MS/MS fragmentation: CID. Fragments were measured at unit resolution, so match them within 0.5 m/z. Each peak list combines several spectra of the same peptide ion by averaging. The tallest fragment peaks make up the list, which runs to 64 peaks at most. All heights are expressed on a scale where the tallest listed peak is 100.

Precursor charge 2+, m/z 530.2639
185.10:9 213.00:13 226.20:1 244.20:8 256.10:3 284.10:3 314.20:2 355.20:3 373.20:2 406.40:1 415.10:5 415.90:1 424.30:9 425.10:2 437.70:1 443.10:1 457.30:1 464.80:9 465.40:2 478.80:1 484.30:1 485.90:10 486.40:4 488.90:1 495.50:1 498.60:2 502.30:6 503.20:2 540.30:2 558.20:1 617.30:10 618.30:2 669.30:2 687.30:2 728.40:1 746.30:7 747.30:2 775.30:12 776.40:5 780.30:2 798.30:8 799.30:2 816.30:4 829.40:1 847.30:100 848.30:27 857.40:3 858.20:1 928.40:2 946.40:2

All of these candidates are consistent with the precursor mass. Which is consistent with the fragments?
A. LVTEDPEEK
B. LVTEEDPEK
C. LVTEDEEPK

The answer is C, LVTEDEEPK.

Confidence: 0.99
Assigned peaks: a2 (185.10), b2 (213.00), y2 (244.20), y3-H2O (355.20), y7++ (424.30), y8-H2O++ (464.80), y4 (502.30), y4 isotope (503.20), b5-H2O (540.30), y5 (617.30), y5 isotope (618.30), y6 (746.30), y6 isotope (747.30), b7-H2O (798.30), b7-H2O isotope (799.30), b7 (816.30), y7 (847.30), y7 isotope (848.30), y8-H2O (928.40)